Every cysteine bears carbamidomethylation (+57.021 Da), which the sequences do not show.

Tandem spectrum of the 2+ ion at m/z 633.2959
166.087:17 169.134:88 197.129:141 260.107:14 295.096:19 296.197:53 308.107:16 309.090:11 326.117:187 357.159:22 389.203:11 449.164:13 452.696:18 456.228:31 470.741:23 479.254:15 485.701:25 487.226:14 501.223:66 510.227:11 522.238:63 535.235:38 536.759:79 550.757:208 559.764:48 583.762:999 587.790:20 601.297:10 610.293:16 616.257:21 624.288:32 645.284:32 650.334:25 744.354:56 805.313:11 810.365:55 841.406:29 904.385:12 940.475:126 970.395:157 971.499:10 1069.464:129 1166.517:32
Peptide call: VPVCCKPVCF (confidence 99%)
PTMs: only the fixed ones; Elemental formula: C55H88N14O14S3; Calculated mass: 1264.5767 Da; Error: +0.5 ppm; Matched intensity: 88%; Observed mass: 1264.577 Da; Stretches of unproven order: none
Fragment ions:
  166.087 y1
  169.134 a2
  197.129 b2
  260.107 int. VC
  296.197 b3
  308.107 y2-H2O
  326.117 y2
  357.159 int. PVC
  449.164 int. CCK
  456.228 b4
  470.741 b8++
  485.701 y7++
  522.238 y4
  535.235 y8++
  550.757 b9++
  583.762 y9++
  616.257 b5
  624.288 precursor-H2O++
  645.284 int. PVCCK
  650.334 y5
  744.354 b6
  810.365 y6
  841.406 b7
  940.475 b8
  970.395 y7
  1069.464 y8
  1166.517 y9

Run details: The sample: run type: standard. Precursor fragmentation: HCD. Sample: chemically synthesised peptides.